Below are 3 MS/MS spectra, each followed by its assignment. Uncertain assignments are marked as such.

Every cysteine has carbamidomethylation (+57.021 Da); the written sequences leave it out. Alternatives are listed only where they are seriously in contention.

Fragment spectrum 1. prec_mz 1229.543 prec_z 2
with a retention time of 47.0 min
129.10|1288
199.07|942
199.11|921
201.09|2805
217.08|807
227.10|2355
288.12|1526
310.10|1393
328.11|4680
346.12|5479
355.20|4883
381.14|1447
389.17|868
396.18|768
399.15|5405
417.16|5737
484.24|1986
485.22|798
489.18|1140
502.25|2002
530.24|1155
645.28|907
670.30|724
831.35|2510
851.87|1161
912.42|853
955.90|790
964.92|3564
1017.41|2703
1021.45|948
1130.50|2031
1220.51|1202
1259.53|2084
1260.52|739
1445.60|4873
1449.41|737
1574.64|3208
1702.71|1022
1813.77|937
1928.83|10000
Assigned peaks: 489.18 -> y4, 645.28 -> y5, 831.35 -> y7, 1017.41 -> y9, 1130.50 -> y10, 1259.53 -> y11, 1445.60 -> y13, 1574.64 -> y14, 851.87 -> y15^2, 1928.83 -> y17, 964.92 -> y17^2, 1021.45 -> y18^2, 217.08 -> b2, 346.12 -> b3, 417.16 -> b4, 530.24 -> b5, 1813.77 -> b17, 955.90 -> y17-H2O^2, 199.07 -> b2-H2O, 328.11 -> b3-H2O, 399.15 -> b4-H2O, 389.17 -> a4, 502.25 -> a5, 1220.51 -> precursor-H2O^2, 199.11 -> PE-CO internal, 201.09 -> EA internal, 227.10 -> PE internal, 288.12 -> SEA internal, 355.20 -> PEK internal, 484.24 -> PEKE internal, 670.30 -> PEKEGE internal
Candidate: ESEALPEKEGEELGEGERPEED (high, 99%)
Monoisotopic mass: 2457.0667 Da
Bonds covered: 13 of 21
From protein: Caveolae-associated protein 1 (CAVIN1, Q6NZI2)
Order taken from the database: E1-S2, P6-E7, G10-E11, G14-E15, G16-E17, P19-D22

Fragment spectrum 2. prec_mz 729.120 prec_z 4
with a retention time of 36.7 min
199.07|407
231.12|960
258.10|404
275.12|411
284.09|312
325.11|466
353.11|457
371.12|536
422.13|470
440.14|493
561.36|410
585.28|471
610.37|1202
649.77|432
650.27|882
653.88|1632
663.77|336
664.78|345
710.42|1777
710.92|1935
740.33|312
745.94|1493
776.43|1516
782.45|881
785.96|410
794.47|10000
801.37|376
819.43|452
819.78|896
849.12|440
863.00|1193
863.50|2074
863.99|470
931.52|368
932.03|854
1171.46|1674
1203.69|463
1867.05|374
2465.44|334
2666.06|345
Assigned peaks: 782.45 -> y8, 610.37 -> y12^2, 653.88 -> y13^2, 710.42 -> y14^2, 745.94 -> y15^2, 794.47 -> y16^2, 863.00 -> y17^2, 776.43 -> y22^3, 819.43 -> y23^3, 284.09 -> b3, 371.12 -> b4, 663.77 -> b12^2, 785.96 -> y16-NH3^2, 353.11 -> b4-H2O, 440.14 -> b5-H2O, 1171.46 -> b11-H2O, 199.07 -> a2, 275.12 -> HH internal, 710.92 -> y14^2 13C, 863.50 -> y17^2 13C
Candidate: (-17.03)-QDGSSESSYKHHPALSPIARGPSGVPLR (fairly high, 90%)
Monoisotopic mass: 2912.4529 Da
Bonds covered: 11 of 27
From protein: Mucin-5AC (MUC5AC, P98088)
Order taken from the database: Q1-G3, S7-H11, P17-R20, G21-R28

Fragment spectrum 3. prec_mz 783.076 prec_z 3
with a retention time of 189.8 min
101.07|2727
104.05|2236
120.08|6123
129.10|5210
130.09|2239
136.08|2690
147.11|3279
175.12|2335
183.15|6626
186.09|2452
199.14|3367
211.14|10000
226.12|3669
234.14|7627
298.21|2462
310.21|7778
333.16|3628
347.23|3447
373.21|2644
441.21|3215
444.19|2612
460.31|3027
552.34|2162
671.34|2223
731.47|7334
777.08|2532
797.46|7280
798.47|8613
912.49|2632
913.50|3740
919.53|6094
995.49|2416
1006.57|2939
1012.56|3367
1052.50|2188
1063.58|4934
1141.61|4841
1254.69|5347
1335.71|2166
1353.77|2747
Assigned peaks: 147.11 -> y1, 234.14 -> y2, 347.23 -> y3, 460.31 -> y4, 731.47 -> y7, 919.53 -> y9, 1006.57 -> y10, 1063.58 -> y11, 1335.71 -> y15, 186.09 -> b2, 333.16 -> b3, 671.34 -> b14^2, 129.10 -> y1-H2O, 130.09 -> y1-NH3, 444.19 -> b4-NH3, 441.21 -> b8-H2O^2, 995.49 -> b9-NH3, 101.07 -> a1, 777.08 -> precursor-H2O^3, 104.05 -> imm. M, 120.08 -> imm. F
Candidate: QGFQLTHSLGGGTGSGMGTLLLSK (low, 45%) / QGFQLTHSLGGGTGSGMGTLLISK (low, 45%)
The I/L forms fit the peaks equally well.
Probable second peptide in the scan: PLVLEVDPNIQAVR [z=2] - 175.12 -> y1, 211.14 -> b2, 310.21 -> b3, 552.34 -> b5, 797.46 -> y7, 912.49 -> y8

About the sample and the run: Sample from Homo sapiens. Fragmentation = HCD.